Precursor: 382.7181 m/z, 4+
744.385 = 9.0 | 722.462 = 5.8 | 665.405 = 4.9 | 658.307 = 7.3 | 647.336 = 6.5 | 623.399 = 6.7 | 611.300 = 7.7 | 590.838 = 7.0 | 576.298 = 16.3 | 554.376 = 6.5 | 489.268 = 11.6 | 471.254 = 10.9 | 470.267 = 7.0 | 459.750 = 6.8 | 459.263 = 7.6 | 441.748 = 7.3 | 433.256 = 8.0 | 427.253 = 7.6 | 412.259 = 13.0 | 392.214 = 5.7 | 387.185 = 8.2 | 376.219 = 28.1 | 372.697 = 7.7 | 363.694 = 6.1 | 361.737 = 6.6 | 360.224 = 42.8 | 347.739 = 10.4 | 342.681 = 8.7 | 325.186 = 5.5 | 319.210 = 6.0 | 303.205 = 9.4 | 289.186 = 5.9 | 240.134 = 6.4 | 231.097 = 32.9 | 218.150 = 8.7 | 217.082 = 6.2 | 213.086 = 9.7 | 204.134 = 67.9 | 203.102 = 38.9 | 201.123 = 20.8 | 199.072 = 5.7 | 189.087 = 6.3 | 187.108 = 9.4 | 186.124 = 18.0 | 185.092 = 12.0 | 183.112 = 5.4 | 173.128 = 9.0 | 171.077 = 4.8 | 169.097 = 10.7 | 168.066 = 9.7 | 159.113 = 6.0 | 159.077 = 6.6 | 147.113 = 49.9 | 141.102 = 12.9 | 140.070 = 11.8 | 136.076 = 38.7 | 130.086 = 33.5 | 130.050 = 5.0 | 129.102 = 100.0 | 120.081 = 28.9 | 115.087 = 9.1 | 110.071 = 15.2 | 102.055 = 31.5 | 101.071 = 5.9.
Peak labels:
y1-H2O 129.10
y2 204.13
y1 147.11
y4 360.22
a2 203.10
y1-NH3 130.09
b2 231.10
Imm-E 102.06
y2-H2O 186.12
y6 576.30
PA-CO internal 141.10
y5 489.27
y5-H2O 471.25
PA internal 169.10
b2-H2O 213.09
y3 303.21
y2-NH3 187.11
y8 744.39
b4 387.19
y13^3+ 433.26
y8^2+ 372.70
y12-H2O^2+ 590.84
AS internal 159.08
y7 647.34
SE-CO internal 189.09
SE internal 217.08
y8-H2O^2+ 363.69
SE-H2O internal 199.07
Peptide: TEVGRKLPASEGVGK
Estimated confidence: secure, 99%
Other possibilities: -
Formula: C65H114N20O22
Calculated monoisotopic mass: 1526.8417 Da
Mass error: +1.1 ppm
Explained intensity: 62%
Cleavages seen: 10 of 14
Source protein: WD repeat-containing protein 7 (WDR7, Q9Y4E6)
Residues: 863-877

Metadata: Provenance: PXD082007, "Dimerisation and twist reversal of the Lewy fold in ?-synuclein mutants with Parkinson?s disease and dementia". Organism: Homo sapiens. Experimental condition: material: brain; extract: sarkosyl-insoluble fraction; clinical group: Parkinson's disease; method: label-free LC-MS/MS, Q Exactive Plus. Proteolysis was carried out with trypsin. Method used for fragmentation: HCD.